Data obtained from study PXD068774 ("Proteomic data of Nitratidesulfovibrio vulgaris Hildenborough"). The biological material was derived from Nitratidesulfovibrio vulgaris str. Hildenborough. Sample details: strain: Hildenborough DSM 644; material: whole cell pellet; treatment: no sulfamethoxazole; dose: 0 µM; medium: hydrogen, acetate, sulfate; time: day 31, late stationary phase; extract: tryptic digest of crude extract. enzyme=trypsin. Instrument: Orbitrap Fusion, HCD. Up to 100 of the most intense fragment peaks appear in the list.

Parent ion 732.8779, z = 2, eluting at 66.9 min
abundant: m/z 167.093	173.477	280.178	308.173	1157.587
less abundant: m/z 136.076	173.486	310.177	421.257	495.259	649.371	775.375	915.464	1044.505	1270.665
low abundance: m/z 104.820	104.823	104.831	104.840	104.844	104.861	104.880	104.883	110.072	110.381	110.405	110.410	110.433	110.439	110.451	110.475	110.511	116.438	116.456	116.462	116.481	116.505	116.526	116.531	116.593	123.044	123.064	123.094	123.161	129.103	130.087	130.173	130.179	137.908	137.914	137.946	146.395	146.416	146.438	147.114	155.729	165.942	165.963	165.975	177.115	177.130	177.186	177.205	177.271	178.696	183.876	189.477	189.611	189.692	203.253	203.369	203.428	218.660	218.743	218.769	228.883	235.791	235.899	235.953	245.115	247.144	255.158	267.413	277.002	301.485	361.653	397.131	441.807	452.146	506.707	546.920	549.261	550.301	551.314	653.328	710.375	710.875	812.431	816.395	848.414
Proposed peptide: (+57.02)-HIIEVYSANAYK
Match confidence: 65%
Also possible: H(+57.02)IIEVYSANAYK (25%)
Positional isomers that this scan does not fully resolve.
Precursor neutral mass: 1463.741 Da
Fragment ions, assuming the first: 110.072 is imm H, 129.103 is y1-H2O, 130.087 is y1-NH3, 136.076 is imm Y, 147.114 is y1, 167.093 is a1, 280.178 is a2, 308.173 is b2, 310.177 is y2, 421.257 is b3, 495.259 is y4, 550.301 is b4, 649.371 is b5, 653.328 is y6, 812.431 is b6, 816.395 is y7, 915.464 is y8, 1044.505 is y9, 1157.587 is y10, 1270.665 is y11